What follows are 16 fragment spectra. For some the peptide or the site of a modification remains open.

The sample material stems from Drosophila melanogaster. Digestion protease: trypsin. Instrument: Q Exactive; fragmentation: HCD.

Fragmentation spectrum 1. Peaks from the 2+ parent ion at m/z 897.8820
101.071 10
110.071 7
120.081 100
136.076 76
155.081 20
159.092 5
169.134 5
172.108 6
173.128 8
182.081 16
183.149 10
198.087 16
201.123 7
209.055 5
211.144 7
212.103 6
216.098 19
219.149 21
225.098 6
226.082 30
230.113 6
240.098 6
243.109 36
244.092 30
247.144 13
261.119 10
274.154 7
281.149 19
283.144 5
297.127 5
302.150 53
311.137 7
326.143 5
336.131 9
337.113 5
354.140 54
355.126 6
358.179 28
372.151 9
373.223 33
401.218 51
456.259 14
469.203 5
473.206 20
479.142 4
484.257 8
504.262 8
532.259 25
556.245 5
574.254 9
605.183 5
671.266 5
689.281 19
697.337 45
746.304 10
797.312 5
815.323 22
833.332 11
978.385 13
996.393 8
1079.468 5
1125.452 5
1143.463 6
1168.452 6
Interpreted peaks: no ion series assigned
Top candidate: no confident match

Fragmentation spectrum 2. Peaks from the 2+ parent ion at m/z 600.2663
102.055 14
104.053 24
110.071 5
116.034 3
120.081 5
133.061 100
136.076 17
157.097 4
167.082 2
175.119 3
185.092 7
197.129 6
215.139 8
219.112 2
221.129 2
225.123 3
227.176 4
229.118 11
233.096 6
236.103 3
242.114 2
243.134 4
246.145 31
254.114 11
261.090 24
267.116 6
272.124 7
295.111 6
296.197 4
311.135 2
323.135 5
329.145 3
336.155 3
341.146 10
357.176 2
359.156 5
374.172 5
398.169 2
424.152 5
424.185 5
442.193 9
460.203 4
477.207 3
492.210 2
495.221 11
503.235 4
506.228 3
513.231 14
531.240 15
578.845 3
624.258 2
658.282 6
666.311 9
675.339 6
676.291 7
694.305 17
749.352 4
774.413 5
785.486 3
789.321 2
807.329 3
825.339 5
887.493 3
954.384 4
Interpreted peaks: no ion series assigned
Top candidate: no reliable match

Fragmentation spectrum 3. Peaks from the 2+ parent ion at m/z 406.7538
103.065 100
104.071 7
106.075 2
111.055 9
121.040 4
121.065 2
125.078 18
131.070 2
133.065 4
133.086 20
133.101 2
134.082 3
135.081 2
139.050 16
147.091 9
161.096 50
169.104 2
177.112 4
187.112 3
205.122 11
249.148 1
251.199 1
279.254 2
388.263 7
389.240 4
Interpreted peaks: no ion series assigned
Top candidate: no reliable match

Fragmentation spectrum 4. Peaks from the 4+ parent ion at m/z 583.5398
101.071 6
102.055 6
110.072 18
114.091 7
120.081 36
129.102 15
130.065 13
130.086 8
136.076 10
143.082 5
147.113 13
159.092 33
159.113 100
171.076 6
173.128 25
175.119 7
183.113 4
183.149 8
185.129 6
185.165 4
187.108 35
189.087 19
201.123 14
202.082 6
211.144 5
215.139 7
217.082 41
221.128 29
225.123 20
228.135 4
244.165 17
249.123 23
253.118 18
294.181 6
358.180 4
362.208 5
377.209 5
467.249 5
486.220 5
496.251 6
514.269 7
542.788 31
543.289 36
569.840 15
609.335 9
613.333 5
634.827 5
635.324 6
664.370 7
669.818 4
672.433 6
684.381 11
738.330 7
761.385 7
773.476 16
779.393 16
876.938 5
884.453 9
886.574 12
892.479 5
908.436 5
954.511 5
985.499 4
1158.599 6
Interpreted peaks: no ion series assigned
Top candidate: unknown

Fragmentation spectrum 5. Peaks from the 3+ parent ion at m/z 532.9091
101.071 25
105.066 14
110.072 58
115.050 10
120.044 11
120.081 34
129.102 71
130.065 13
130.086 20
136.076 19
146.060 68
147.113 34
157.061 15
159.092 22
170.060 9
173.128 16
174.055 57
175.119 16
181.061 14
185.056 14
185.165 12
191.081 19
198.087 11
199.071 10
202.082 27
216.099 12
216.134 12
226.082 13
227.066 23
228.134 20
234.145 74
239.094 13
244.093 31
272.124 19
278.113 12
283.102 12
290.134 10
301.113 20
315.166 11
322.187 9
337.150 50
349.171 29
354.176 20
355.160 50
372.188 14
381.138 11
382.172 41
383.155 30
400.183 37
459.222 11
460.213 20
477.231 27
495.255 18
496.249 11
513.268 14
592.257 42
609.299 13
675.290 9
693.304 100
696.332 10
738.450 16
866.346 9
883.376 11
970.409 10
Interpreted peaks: no ion series assigned
Top candidate: no reliable match

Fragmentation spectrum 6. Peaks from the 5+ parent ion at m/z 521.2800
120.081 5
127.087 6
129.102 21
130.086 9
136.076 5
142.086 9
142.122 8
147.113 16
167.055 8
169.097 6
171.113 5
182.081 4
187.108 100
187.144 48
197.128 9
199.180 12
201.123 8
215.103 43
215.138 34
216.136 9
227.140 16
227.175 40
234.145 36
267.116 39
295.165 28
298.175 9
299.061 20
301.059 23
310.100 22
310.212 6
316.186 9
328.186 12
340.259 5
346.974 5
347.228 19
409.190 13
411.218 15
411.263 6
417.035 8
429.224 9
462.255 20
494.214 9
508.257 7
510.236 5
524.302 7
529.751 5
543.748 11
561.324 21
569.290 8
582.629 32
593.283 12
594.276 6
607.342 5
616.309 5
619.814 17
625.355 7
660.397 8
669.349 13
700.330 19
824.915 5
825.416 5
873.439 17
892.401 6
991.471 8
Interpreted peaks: no ion series assigned
Top candidate: no confident match

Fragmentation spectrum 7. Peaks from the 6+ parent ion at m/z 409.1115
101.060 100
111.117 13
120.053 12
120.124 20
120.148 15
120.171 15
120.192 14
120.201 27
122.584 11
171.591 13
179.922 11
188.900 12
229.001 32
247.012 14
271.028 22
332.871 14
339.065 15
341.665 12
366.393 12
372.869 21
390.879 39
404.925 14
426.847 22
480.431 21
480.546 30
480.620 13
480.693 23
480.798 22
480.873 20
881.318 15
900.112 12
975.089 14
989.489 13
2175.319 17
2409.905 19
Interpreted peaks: no ion series assigned
Top candidate: unassigned

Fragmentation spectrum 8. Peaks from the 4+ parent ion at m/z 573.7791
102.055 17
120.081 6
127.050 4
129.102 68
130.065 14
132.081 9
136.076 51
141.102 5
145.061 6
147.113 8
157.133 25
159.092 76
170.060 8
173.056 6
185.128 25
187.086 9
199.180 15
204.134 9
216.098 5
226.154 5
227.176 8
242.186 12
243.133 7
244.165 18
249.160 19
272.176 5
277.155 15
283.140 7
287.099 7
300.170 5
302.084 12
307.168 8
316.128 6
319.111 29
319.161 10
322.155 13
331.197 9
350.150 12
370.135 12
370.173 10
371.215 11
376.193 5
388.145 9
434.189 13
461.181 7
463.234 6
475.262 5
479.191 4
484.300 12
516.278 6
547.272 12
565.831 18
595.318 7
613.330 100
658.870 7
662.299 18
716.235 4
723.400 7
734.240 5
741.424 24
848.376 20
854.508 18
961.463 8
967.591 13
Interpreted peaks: no ion series assigned
Top candidate: unassigned

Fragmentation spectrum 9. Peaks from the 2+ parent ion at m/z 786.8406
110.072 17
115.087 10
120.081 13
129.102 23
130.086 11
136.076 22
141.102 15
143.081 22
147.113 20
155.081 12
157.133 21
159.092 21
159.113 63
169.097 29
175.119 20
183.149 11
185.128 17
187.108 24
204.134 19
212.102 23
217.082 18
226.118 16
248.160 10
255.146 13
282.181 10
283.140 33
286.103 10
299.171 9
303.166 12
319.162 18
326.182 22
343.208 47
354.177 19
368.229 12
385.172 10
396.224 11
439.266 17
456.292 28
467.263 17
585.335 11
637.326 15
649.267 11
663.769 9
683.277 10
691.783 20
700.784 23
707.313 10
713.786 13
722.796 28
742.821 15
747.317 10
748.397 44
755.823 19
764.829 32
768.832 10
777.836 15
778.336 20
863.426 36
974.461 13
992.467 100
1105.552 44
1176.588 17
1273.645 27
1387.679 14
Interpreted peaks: no ion series assigned
Top candidate: no reliable match

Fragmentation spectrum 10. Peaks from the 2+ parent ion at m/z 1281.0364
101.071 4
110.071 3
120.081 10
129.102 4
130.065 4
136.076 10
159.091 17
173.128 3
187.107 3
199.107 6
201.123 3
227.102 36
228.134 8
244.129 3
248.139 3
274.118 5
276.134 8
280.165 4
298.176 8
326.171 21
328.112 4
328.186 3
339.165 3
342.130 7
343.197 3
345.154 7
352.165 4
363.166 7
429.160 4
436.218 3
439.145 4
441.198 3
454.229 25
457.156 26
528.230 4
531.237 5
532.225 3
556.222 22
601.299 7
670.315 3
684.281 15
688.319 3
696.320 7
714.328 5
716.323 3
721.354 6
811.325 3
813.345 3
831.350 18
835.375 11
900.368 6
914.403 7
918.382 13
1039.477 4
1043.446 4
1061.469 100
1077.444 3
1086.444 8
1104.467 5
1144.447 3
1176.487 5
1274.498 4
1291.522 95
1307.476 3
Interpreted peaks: no ion series assigned
Top candidate: no peptide assigned

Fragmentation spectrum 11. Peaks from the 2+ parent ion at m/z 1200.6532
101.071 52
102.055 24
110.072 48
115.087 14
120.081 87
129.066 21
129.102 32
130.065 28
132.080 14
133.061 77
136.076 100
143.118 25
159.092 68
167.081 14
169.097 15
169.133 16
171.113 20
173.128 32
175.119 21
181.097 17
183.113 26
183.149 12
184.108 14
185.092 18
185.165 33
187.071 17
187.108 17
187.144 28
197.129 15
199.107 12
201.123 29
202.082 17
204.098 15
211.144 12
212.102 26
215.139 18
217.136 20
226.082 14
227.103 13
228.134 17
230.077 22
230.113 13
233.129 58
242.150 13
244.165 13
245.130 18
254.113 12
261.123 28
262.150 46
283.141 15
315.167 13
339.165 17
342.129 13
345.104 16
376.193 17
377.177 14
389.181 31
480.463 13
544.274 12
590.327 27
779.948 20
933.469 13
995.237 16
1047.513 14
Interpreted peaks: no ion series assigned
Top candidate: no peptide assigned

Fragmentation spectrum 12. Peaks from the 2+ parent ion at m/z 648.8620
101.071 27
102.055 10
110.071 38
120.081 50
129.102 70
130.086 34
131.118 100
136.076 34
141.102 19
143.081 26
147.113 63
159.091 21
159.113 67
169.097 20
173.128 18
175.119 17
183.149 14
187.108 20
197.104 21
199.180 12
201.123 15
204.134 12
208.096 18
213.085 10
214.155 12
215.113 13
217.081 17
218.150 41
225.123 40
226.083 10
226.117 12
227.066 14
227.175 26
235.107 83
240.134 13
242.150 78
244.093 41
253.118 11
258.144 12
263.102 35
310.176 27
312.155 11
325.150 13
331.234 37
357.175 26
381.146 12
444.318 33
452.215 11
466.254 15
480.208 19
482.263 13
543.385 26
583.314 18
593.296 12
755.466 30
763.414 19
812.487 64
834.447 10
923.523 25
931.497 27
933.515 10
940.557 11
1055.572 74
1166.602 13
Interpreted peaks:
147.113 → y1
755.466 → y6
1055.572 → y8
242.150 → b2
129.102 → y1-H2O
130.086 → y1-NH3
258.144 → y2-NH3
225.123 → b2-NH3
101.071 → a1
214.155 → a2
159.091 → immonium W
Top candidate: QLNWLNRPQK
P(correct): 0.35

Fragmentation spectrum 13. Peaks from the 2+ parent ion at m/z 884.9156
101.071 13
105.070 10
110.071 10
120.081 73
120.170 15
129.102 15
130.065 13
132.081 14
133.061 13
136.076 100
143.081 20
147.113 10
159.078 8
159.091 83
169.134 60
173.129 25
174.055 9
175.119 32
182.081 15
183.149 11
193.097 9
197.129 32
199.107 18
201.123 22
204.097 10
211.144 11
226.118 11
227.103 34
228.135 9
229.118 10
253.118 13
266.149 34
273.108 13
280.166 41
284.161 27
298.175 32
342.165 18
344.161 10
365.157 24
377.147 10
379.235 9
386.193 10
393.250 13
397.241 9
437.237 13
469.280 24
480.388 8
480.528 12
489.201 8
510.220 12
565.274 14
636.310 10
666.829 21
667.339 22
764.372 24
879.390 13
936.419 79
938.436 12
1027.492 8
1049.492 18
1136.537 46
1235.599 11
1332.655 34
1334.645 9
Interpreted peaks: no ion series assigned
Top candidate: not identified

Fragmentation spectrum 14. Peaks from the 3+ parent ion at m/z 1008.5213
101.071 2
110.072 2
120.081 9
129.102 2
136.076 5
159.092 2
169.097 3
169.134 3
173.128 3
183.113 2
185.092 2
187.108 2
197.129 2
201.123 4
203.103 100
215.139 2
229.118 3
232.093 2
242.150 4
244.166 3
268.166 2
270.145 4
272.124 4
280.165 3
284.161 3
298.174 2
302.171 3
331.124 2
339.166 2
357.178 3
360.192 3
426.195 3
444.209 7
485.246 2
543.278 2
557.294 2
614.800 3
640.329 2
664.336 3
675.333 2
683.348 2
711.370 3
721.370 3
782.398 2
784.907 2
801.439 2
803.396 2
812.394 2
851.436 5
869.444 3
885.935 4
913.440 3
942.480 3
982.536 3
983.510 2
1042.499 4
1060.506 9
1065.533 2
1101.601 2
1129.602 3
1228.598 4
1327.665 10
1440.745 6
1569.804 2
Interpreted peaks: no ion series assigned
Top candidate: unassigned

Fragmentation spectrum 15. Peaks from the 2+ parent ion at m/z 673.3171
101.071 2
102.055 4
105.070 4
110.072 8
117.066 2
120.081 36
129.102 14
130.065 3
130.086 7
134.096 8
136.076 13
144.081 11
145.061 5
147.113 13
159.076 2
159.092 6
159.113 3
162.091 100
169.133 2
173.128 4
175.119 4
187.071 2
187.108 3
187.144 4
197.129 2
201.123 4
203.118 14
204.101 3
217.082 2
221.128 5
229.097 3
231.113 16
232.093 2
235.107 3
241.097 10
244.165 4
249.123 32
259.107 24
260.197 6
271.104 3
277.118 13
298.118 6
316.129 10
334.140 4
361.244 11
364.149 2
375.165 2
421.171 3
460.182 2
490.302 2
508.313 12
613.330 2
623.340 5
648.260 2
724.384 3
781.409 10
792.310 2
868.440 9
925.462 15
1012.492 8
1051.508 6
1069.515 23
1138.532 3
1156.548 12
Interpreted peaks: no ion series assigned
Top candidate: no confident match

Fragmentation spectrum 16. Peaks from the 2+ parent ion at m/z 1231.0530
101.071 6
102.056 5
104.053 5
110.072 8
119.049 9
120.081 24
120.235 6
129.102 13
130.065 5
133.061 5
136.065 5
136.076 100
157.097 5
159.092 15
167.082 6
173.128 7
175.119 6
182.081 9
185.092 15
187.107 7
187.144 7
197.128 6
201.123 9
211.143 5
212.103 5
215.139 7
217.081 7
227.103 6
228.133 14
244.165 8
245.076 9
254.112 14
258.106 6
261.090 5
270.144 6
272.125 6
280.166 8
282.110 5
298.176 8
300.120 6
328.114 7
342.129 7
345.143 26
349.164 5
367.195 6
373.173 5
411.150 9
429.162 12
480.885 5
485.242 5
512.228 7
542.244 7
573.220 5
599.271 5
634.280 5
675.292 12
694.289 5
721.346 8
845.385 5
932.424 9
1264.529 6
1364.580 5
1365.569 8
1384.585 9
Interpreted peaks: no ion series assigned
Top candidate: unassigned